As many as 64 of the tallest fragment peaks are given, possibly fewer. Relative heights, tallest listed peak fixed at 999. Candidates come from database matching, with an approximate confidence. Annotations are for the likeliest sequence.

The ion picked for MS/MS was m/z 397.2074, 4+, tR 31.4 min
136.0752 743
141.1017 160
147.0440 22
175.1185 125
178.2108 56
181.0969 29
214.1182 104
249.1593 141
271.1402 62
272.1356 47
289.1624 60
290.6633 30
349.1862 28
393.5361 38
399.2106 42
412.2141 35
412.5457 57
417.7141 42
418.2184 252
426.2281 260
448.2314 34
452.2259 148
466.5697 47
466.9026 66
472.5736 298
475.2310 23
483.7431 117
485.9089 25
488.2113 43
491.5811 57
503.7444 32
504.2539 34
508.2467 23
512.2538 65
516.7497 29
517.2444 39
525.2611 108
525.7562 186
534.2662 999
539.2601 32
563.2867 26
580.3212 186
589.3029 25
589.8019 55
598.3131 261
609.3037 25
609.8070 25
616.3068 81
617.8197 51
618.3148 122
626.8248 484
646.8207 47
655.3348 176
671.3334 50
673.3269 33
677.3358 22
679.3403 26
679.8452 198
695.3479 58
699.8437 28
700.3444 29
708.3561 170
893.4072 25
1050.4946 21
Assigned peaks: 175.1185 = y1 +R; 289.1624 = y2 +N; 452.2259 = y3 +Y; 580.3212 = y4 +K; 290.6633 = y4++; 695.3479 = y5 +D; 426.2281 = y6++ +R; 483.7431 = y7++ +D; 534.2662 = y8++ +T; 655.3348 = y9++ +K[GG]; 491.5811 = y10+++ +Y; 272.1356 = y2-NH3; 677.3358 = y5-H2O; 417.7141 = y6-NH3++; 475.2310 = y7-NH3++; 1050.4946 = y8-NH3; 525.2611 = y8-H2O++; 525.7562 = y8-NH3++; 646.8207 = y9-NH3++; 249.1593 = a2; 488.2113 = int(TDRD); 136.0752 = imm(Y)
Top candidate: IYK[GG]TDRDKYNR
P(correct): 0.99
Modified residues: a diglycine remnant of ubiquitin on K3; Precursor error: -0.2 ppm; Matched intensity: 52%; Cleavages seen: 10 of 10; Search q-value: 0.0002; From protein: Ubiquitin-conjugating enzyme E2 D3 (UBE2D3, P61077); Organism: Homo sapiens; Observed mass: 1584.800 Da

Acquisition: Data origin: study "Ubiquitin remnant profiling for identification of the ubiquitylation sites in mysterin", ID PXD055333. Material from Homo sapiens was analysed. Sample details: strain: HEK293T; material: cells; genotype: mysterin RING finger and RZ finger mutant (H4014N/H4509A) overexpression; extract: K-ε-GG ubiquitin remnant peptide enrichment. Digestion: trypsin. How were the spectra acquired? On Orbitrap Fusion Lumos, using HCD.